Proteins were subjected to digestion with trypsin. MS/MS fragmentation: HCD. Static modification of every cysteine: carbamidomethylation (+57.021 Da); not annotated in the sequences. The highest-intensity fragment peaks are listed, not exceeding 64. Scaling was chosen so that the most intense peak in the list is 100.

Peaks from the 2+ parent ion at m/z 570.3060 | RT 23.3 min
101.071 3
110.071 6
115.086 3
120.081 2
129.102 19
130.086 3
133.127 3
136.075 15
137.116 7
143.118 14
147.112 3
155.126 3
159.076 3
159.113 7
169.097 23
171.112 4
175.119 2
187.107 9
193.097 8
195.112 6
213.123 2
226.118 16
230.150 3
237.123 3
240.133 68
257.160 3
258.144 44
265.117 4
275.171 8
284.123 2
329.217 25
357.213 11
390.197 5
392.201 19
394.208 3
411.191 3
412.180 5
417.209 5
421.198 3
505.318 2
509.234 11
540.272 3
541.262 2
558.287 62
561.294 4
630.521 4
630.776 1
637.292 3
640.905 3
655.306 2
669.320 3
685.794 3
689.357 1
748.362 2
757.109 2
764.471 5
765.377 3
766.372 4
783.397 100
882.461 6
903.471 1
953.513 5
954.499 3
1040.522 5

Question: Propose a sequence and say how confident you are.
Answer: VSAVPQPADQK
How sure: very high

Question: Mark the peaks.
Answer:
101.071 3 immonium Q
110.071 6 ?
115.086 3 ?
120.081 2 ?
129.102 19 y1-18
130.086 3 y1-17
133.127 3 ?
136.075 15 ?
137.116 7 ?
143.118 14 AV-28 internal
147.112 3 y1
155.126 3 ?
159.076 3 SA internal
159.113 7 a2
169.097 23 b2-18
171.112 4 AV internal
175.119 2 ?
187.107 9 b2
193.097 8 ?
195.112 6 ?
213.123 2 ?
226.118 16 PQ internal
230.150 3 a3
237.123 3 ?
240.133 68 b3-18
257.160 3 y2-18
258.144 44 b3
265.117 4 ?
275.171 8 y2
284.123 2 PAD internal
329.217 25 a4
357.213 11 b4
390.197 5 y3
392.201 19 y7^2
394.208 3 PQPA internal
411.191 3 ?
412.180 5 QPAD internal
417.209 5 ?
421.198 3 ?
505.318 2 ?
509.234 11 PQPAD internal
540.272 3 y5-18
541.262 2 y5-17
558.287 62 y5
561.294 4 prec-18^2
630.521 4 ?
630.776 1 ?
637.292 3 PQPADQ internal
640.905 3 ?
655.306 2 ?
669.320 3 y6-17
685.794 3 ?
689.357 1 ?
748.362 2 ?
757.109 2 ?
764.471 5 ?
765.377 3 ?
766.372 4 y7-17
783.397 100 y7
882.461 6 y8
903.471 1 ?
953.513 5 ?
954.499 3 ?
1040.522 5 ?

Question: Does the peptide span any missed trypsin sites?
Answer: The peptide contains none.

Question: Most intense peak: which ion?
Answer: The ion observed at m/z 783.397 is y7. It represents the last 7 residues (PQPADQK), charge 1+.